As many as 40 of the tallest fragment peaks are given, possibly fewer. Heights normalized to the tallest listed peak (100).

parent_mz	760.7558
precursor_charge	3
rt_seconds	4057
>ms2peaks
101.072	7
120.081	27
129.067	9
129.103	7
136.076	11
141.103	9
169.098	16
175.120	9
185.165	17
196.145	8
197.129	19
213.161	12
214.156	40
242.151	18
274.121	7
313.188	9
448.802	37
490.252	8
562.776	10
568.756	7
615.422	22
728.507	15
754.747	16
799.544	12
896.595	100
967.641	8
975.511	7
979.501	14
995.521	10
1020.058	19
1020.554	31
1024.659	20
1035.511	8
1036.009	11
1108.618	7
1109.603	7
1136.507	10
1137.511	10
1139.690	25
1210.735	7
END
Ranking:
1. QIANTKGNENAN[Deamidated]GAPAITLLIR (98%)
Modified residues: deamidation on N12
Molecular formula: C97H166N30O33
Theoretical neutral mass: 2279.2234 Da
Intensity explained: 68%
Protein: FACT complex subunit SPT16 (SUPT16H, Q9Y5B9)
Protein's organism: Homo sapiens
What each peak is: a1+ (101.07); internal GA (129.07); internal AP-CO (141.10); internal AP (169.10); y1+ (175.12); a2+ (214.16); b2+ (242.15); b3+ (313.19); y8++ (448.80); b11-NH3++ (562.78); y5+ (615.42); y6+ (728.51); parent-H2O+++ (754.75); y7+ (799.54); y8+ (896.60); y9+ (967.64); y20++ (1020.06); y20++ 13C (1020.55); y10+ (1024.66); y11+ (1139.69); y12+ (1210.74)

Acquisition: Sample origin: Homo sapiens. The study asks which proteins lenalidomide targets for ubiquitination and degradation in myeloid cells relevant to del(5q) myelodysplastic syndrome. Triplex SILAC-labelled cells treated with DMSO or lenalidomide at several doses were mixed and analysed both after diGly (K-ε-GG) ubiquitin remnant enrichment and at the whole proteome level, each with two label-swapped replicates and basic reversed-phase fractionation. The sample: extract: whole proteome; method: triplex SILAC (light/medium/heavy), basic reversed-phase fractionation, Q Exactive; silac mix: light DMSO, medium lenalidomide 1 uM, heavy lenalidomide 10 uM; fraction: 13. Digestion of the proteins employed trypsin. Fragmented by HCD.